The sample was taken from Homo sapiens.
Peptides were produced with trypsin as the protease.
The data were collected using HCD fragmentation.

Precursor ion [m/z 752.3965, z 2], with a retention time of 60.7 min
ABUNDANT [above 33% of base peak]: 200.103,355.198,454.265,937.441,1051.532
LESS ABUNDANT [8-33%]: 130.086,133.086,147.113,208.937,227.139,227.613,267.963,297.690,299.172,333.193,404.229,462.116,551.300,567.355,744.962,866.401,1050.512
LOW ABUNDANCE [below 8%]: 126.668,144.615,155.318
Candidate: (+42.01)-LAQVLADEAFAWK
Confidence: 99%
Mods: acetylation on the N-terminus; Chemical formula: C71H106N16O20; Share of listed intensity explained: 74%; Backbone bonds with an ion: 9 of 12; From protein: Carbohydrate sulfotransferase 15 (CHST15, Q7LFX5); Observed mass: 1502.778 Da
Explained peaks: 130.086 (y1-NH3) | 147.113 (y1) | 200.103 (internal AQ) | 227.139 (b2) | 299.172 (internal AQV) | 333.193 (y2) | 355.198 (b3) | 404.229 (y3) | 454.265 (b4) | 551.300 (y4) | 567.355 (b5) | 866.401 (y7) | 937.441 (y8)